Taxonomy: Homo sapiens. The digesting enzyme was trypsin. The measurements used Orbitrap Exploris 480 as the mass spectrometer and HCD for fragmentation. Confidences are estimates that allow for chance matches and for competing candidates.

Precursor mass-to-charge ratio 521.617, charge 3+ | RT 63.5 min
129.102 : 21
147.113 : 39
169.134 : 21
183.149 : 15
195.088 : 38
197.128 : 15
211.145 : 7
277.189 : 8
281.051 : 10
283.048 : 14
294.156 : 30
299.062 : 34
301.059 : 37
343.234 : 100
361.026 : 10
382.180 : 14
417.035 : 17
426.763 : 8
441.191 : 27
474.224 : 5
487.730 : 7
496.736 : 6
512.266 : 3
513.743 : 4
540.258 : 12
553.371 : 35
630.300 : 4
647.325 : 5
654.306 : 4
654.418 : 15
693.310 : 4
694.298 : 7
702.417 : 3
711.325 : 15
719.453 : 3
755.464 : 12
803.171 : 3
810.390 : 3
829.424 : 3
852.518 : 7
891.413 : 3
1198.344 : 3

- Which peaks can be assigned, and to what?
  y(1) +K 147.113
y(3) +PV 343.234
y(5) +PI 553.371
y(5)++ 277.189
y(6) +T 654.418
y(7) +T 755.464
y(8) +P 852.518
y(8)++ 426.763
b(2) +GH 195.088
b(3) +V 294.156
b(4) +M[Oxidation] 441.191
b(5) +V 540.258
b(6) +N 654.306
b(7) +G 711.325
y(1)-H2O 129.102
b(7)-CH4SO 647.325
b(7)-H2O 693.310
b(7)-NH3 694.298
b(9)-H2O 891.413
b(10)-H2O++ 496.736
a(5) 512.266
internal PV-CO 169.134
internal PI-CO 183.149
internal PV 197.128
internal PI 211.145

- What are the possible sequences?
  {"GHVM[Oxidation]VNGPTTPIPVK": "99%"}

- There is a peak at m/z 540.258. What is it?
  The peak at m/z 540.258 belongs to b(5), i.e. the first 5 residues (GHVMV), charge 1+.

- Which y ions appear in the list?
  y1, y3, y5, y6, y7 and y8.